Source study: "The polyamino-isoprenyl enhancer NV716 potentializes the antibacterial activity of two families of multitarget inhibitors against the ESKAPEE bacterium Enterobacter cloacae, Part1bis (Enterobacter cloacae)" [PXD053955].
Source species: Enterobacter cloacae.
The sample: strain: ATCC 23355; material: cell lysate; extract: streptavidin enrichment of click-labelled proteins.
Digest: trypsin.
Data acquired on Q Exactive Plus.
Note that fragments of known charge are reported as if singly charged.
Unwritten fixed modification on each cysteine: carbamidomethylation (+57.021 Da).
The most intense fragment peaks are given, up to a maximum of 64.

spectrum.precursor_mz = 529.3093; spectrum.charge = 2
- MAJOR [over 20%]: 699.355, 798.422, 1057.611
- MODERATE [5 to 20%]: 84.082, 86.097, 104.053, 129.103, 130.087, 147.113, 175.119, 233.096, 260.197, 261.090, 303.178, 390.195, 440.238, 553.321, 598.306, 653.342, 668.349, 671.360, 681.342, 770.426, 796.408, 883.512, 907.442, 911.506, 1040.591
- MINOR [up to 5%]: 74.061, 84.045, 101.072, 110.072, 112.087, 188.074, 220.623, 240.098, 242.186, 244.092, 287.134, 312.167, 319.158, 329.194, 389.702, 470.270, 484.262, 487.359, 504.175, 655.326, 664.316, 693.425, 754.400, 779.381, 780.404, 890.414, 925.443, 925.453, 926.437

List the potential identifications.
RVNNNTVLK (firm, 99%)

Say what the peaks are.
74.06 -> imm T; 84.08 -> imm K-NH3; 86.10 -> imm L/I; 112.09 -> imm R-NH3; 129.10 -> y1-H2O; 130.09 -> y1-NH3; 147.11 -> y1; 242.19 -> y2-H2O; 260.20 -> y2; 484.26 -> b4; 598.31 -> b5; 671.36 -> a6; 681.34 -> b6-H2O; 699.36 -> b6; 770.43 -> a7; 780.40 -> b7-H2O; 798.42 -> b7; 883.51 -> a8; 911.51 -> b8; 1057.61 -> p

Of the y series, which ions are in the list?
y1 and y2.